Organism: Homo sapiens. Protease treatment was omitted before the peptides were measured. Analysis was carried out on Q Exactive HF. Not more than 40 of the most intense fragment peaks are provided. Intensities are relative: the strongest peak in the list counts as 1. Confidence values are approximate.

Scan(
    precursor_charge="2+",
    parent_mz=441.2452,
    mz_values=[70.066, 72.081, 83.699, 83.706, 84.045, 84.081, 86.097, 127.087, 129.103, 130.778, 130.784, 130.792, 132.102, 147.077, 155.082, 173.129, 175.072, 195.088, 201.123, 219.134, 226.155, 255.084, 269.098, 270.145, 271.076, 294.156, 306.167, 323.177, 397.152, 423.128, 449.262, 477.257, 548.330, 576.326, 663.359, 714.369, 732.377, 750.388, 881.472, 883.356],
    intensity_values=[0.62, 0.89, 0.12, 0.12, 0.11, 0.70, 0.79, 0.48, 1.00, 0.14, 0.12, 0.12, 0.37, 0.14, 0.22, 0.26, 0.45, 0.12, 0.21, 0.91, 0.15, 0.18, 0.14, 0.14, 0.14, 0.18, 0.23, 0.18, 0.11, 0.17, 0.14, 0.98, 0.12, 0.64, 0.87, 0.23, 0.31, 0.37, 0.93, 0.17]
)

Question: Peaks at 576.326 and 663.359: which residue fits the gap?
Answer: Gap of 87.033 observed, consistent with residue mass 87.032 for serine (S).

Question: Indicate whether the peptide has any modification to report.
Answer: No modification to report.

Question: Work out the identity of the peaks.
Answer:
mz,ion
70.066,Imm-P
72.081,Imm-V
84.081,Imm-K-NH3
86.097,Imm-L/I
127.087,a2
132.102,y1
147.077,internal-SS-CO
155.082,b2
175.072,internal-SS
195.088,internal-GH
201.123,y2-H2O
219.134,y2
226.155,internal-PK
294.156,internal-GHV
306.167,y3
449.262,a5
477.257,b5
548.330,a6
576.326,b6
663.359,b7
732.377,b8-H2O
750.388,b8

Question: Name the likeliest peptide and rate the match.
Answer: GPKGHVSSL
Confidence in the match: 99%
Also possible: none

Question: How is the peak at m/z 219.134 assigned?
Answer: The ion y2 accounts for m/z 219.134: the last 2 residues (SL), charge 1+.

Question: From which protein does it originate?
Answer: Interferon-stimulated 20 kDa exonuclease-like 2 (ISG20L2, Q9H9L3), residues 190 to 198.